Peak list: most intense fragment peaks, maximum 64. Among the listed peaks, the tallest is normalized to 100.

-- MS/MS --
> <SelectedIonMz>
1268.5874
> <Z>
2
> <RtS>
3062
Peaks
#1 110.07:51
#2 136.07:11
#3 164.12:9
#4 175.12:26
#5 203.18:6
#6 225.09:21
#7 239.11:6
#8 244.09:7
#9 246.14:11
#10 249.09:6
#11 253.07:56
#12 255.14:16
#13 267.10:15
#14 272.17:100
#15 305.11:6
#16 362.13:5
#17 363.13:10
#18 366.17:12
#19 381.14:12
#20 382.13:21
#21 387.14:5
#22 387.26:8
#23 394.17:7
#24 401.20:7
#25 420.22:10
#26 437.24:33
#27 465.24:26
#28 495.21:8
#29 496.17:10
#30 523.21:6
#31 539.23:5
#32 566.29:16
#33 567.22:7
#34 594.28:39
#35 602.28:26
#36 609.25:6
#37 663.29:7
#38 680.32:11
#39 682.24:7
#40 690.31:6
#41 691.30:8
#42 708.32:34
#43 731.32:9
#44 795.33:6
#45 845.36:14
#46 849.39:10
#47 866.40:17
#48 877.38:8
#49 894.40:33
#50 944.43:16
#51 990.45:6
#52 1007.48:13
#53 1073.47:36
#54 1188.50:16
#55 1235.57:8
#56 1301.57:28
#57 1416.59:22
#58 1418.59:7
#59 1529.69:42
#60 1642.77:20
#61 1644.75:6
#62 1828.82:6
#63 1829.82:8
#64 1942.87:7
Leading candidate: VLDHENWILDLDEVNESNEPR (fairly high)
Molecular formula: C109H166N30O40; Precursor error: -10.8 ppm; Intensity explained: 78%; Bond coverage: 16 of 20; Protein: Sphingomyelin phosphodiesterase (C7M84_008784, A0A3R7PP68); Taxon: Penaeus vannamei; Precursor neutral mass: 2535.160 Da
Interpreted peaks: 175.12 y1; 272.17 y2; 401.20 y3; 602.28 y5; 731.32 y6; 845.36 y7; 944.43 y8; 1073.47 y9; 1188.50 y10; 1301.57 y11; 1416.59 y12; 1529.69 y13; 1642.77 y14; 1828.82 y15; 1942.87 y16; 465.24 b4; 594.28 b5; 708.32 b6; 894.40 b7; 1007.48 b8; 1235.57 b10; 255.14 y2-NH3; 690.31 b6-H2O; 691.30 b6-NH3; 877.38 b7-NH3; 990.45 b8-NH3; 437.24 a4; 566.29 a5; 866.40 a7; 239.11 internal HE-CO; 244.09 internal EN; 249.09 internal HE-H2O; 267.10 internal HE; 363.13 internal HEN-H2O; 366.17 internal LDH; 381.14 internal HEN; 382.13 internal DHE; 495.21 internal LDHE; 496.17 internal DHEN; 567.22 internal HENW; 110.07 H immonium; 1829.82 y15 isotope

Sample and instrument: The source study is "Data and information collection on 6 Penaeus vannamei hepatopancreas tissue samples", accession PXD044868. The sample was sourced from Penaeus vannamei. Protease for the digest: trypsin. Instrument = Q Exactive HF.